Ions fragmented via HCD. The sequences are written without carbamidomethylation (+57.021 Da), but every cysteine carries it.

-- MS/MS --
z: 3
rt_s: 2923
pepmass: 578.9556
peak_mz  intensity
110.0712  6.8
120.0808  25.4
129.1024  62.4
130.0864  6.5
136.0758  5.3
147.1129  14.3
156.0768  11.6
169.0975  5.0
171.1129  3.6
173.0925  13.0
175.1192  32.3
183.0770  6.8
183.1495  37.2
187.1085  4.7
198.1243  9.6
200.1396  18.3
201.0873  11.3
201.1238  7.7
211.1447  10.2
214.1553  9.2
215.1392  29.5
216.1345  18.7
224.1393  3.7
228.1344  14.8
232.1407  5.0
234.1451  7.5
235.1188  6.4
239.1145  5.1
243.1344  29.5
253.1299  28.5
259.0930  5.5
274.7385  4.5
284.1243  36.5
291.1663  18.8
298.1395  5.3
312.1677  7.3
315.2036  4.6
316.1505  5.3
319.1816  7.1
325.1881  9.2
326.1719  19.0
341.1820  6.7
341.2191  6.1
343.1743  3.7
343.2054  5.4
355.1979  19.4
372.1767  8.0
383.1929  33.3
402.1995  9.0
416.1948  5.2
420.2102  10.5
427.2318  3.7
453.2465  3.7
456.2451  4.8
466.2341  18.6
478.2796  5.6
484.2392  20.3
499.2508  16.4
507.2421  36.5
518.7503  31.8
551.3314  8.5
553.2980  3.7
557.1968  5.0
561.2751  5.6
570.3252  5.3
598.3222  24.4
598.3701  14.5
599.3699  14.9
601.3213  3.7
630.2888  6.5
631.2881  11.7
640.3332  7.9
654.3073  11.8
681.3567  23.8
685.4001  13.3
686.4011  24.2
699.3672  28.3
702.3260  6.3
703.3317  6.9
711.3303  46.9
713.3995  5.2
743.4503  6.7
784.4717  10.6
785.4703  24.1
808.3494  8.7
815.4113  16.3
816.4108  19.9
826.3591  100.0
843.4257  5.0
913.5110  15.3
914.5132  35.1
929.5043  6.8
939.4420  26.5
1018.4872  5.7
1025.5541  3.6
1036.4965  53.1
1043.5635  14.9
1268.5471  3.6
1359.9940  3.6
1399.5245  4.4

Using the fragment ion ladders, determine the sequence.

Taking the precursor at m/z 578.9556 with its charge of 3+, we get a neutral mass of 1733.845 Da.

Reading the y ions from the C-terminus, with water plus a proton (19.018) as the start:
y1 147.1129: +128.0951 = K
y2 234.1451: +87.0322 = S
y3 291.1663: +57.0212 = G
y4 420.2102: +129.0439 = E
y5 507.2421: +87.0319 = S
y6 654.3073: +147.0652 = F
y7 711.3303: +57.0230 = G
y8 826.3591: +115.0288 = a gap consistent with D
y9 939.4420: +113.0829 = L/I
y10 1036.4965: +97.0545 = P
From: last y ion; to: whole peptide (MH+); difference: 698.36 = an unassigned stretch

b series, N-terminal residue first, counted from a proton (1.007):
b2 216.1345: +215.1272 = a gap that may be K + S (this step gives no order)
b? 499.2508: +283.1163 = a gap that may be P + W (this step gives no order)
b? 598.3222: +99.0714 = V
b? 699.3672: +101.0450 = T

Sequence with mass gaps: [215.1272][283.1163]VTPL[115.0288]GFSEGSK. L = Leu or Ile.

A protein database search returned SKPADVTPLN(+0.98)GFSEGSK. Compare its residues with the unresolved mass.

Gap 215.1272 -> SK (215.127)
Gap 283.1163 -> PAD (283.117)
Gap 115.0288 -> N(+0.98) (115.027)
The whole peptide comes to 1733.847 Da, against 1733.845 measured.

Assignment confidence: 0.99
Identified fragments: y8+ (826.3591), y1-H2O+ (129.1024), y10+ (1036.4965), y7+ (711.3303), internal PAD (284.1243), y5+ (507.2421), internal PADV (383.1929), y10++ (518.7503), b7+ (699.3672), y9+ (939.4420), imm. F (120.0808), b6+ (598.3222), b7-H2O+ (681.3567), internal PADVT (484.2392), internal PLN(+0.98) (326.1719), y3+ (291.1663), b2+ (216.1345), b5+ (499.2508), y16-H2O++ (815.4113), y1+ (147.1129), y6+ (654.3073), y4+ (420.2102), b2-H2O+ (198.1243), y4-H2O+ (402.1995), y8-H2O+ (808.3494), y2+ (234.1451), y14-NH3++ (703.3317), b7-H2O++ (341.1820), y1-NH3+ (130.0864), y10-H2O+ (1018.4872), internal DVT-H2O (298.1395), internal DVT (316.1505), a6+ (570.3252)